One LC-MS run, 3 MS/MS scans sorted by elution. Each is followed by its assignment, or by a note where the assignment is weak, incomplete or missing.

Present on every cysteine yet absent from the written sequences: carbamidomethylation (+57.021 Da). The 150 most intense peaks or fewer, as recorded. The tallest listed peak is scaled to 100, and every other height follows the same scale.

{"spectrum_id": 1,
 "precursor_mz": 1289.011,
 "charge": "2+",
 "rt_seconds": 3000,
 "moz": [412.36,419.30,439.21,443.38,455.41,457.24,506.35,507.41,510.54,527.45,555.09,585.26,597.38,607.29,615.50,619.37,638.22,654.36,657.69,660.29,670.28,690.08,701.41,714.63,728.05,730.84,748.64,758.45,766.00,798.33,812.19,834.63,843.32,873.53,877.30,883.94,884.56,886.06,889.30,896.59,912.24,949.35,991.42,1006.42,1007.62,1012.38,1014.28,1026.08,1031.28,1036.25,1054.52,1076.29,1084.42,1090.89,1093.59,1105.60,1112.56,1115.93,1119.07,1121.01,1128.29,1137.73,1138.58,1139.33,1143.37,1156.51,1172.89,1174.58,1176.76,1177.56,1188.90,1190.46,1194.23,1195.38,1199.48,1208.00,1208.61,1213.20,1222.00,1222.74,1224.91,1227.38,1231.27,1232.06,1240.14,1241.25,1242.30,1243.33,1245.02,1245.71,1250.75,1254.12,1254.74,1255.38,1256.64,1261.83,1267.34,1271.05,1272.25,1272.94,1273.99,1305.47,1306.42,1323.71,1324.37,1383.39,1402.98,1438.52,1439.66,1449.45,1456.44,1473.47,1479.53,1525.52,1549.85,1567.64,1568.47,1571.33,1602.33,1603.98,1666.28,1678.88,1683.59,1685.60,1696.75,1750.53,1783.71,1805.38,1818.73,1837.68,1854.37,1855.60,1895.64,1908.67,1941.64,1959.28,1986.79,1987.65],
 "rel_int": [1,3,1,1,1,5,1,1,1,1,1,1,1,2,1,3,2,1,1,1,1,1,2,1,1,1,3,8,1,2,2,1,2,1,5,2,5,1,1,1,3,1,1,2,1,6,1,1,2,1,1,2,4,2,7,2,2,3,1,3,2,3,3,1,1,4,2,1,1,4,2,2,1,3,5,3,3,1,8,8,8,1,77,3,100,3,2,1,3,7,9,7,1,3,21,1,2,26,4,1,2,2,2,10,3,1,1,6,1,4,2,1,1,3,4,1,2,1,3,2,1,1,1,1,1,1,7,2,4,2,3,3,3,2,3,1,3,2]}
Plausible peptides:
1) HS[+79.9663]SYPAGTEEDEGMEEELSPFR	0.50
2) HSS[+79.9663]YPAGTEEDEGMEEELSPFR	0.45
Interpreted peaks (first sequence):
| m/z | ion |
|---|---|
| 419.30 | y3 |
| 457.24 | b4-H3PO4 |
| 619.37 | y5 |
| 877.30 | y7 |
| 912.24 | b9-H3PO4 |
| 1093.59 | y19++ |
| 1156.51 | b11-H3PO4 |
| 1177.56 | y10-NH3 |
| 1240.14 | prec-H3PO4++ |
| 1305.47 | y11-H2O |
| 1306.42 | y11-NH3 |
| 1323.71 | y11 |
| 1438.52 | y12 |
| 1439.66 | y12 iso1 |
| 1473.47 | b14-H3PO4 |
| 1602.33 | b15-H3PO4 |

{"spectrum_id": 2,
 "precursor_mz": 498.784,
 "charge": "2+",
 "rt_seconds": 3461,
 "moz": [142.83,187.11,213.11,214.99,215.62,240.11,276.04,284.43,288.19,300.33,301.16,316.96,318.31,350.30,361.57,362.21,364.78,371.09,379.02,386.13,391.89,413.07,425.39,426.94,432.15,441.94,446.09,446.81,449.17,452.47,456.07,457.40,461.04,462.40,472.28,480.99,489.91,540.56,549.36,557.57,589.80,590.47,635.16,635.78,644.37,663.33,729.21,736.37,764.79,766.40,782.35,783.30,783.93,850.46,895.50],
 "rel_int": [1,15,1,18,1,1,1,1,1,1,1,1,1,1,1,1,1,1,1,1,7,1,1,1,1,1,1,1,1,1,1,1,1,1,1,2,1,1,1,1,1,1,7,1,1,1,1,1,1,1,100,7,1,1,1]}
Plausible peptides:
1) TIFPLFMK	0.70
Interpreted peaks:
| m/z | ion |
|---|---|
| 187.11 | a2 |
| 214.99 | b2 |
| 391.89 | y6++ |
| 635.16 | y5 |
| 782.35 | y6 |
| 783.30 | y6 iso1 |

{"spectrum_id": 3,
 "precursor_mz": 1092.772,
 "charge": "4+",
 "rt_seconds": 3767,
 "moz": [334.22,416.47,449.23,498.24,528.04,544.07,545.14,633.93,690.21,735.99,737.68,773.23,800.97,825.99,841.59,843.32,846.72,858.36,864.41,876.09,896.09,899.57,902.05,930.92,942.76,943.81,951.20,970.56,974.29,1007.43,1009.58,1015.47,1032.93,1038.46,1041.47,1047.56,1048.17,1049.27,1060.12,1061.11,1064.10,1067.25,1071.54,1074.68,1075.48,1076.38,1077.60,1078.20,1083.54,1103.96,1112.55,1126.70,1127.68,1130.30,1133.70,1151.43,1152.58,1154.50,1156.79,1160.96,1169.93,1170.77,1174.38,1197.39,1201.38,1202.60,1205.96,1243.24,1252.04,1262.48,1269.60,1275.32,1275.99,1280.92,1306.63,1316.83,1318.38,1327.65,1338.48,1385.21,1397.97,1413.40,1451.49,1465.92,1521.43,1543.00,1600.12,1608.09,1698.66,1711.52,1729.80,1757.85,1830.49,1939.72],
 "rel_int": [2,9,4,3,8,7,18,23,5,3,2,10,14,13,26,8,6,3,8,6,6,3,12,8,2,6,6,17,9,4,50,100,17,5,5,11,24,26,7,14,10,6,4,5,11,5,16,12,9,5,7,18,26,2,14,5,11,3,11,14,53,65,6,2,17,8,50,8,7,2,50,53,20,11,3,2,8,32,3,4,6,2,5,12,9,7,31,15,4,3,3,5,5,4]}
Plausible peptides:
1) VLGFQPGPSSALDDDTDDQADEPLSAAEFLHLQDILQEDR	0.90
Modifications: none; Monoisotopic mass: 4367.0353 Da
Interpreted peaks:
| m/z | ion |
|---|---|
| 545.14 | b5 |
| 633.93 | y10++ |
| 773.23 | y6 |
| 800.97 | b16++ |
| 899.57 | y15++ |
| 970.56 | b10 |
| 1015.47 | b20++ |
| 1041.47 | b11 |
| 1048.17 | y18++ |
| 1064.10 | b21-H2O++ |
| 1133.70 | y30+++ |
| 1154.50 | b12 |
| 1169.93 | y20++ |
| 1205.96 | y21++ |
| 1269.60 | b13 or y22++ |
| 1275.32 | y35+++ |
| 1608.09 | y28++ |
| 1698.66 | b17-NH3 |

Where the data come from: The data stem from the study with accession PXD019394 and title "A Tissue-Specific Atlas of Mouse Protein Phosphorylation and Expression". The material is from Mus musculus. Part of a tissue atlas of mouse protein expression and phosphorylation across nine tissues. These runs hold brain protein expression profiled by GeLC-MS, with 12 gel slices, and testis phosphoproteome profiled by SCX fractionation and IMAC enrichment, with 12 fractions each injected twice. Sample conditions: run type: fraction series; material: testis; extract: phosphopeptides, SCX-IMAC enrichment; fraction: 7. Enzymatic digestion was performed using trypsin. MS instrument: LTQ Orbitrap | fragmentation: CID. Fragments were measured at unit resolution, so match them within 0.5 m/z.